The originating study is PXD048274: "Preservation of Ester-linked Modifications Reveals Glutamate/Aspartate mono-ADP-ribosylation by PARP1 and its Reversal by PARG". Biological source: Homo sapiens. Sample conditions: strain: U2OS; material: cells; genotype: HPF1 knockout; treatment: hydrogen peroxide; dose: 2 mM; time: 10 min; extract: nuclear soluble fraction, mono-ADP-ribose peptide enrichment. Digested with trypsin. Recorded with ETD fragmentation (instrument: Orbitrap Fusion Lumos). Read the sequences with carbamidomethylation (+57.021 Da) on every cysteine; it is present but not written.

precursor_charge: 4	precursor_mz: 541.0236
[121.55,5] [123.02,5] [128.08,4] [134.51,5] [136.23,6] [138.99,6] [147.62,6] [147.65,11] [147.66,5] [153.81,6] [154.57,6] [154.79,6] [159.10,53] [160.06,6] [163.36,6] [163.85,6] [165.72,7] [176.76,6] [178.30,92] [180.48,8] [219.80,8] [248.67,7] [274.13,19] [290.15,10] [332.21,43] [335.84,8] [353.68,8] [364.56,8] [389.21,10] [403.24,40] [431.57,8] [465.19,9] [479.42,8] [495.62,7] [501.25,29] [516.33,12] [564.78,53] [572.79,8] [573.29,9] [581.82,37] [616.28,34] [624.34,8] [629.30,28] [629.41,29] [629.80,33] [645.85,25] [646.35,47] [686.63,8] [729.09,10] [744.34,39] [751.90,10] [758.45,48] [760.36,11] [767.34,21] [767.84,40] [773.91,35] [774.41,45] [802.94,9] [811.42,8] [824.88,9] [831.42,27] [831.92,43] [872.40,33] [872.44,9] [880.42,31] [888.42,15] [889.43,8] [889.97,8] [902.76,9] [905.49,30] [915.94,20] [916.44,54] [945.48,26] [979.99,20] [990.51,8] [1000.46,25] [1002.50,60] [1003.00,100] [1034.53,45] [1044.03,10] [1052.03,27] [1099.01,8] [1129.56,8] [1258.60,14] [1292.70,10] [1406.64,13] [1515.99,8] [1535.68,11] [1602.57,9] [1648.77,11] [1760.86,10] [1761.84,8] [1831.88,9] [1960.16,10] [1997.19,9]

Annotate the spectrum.
z1 = 159.10; z2 = 274.13; y2 = 290.15; c2 = 332.21; y3 = 389.21; c3 = 403.24; z4 = 501.25; c4 = 516.33; z9++ = 564.78; c9++ = 581.82; z5 = 616.28; z10++ = 629.30; c5 = 629.41; z10++ iso1 = 629.80; c10++ = 645.85; z6 = 744.34; c6 = 758.45; y6 = 760.36; z12++ = 767.34; c12++ = 773.91; c12++ iso1 = 774.41; c13++ = 831.42; c13++ iso1 = 831.92; z7 = 872.40; z14++ = 880.42; y7 = 888.42; c7 = 905.49; z15++ = 915.94; z16++ = 979.99; z8 = 1000.46; c16++ = 1002.50; c16++ iso1 = 1003.00; c8 = 1034.53; z9+H = 1129.56; z10+H = 1258.60; z15+H = 1831.88

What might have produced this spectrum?
WKALIEM(+15.99)EKQQQDQVDR
Match confidence: very strong, 99%

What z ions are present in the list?
z1, z2, z4, z5, z6, z7, z8, z9, z10, z12, z14, z15 and z16.

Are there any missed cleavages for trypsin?
Missed cleavages: 2; C-terminal to K2 and K9.

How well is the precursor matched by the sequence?
The calculated value is m/z 541.0231, and the resulting error is +0.9 ppm.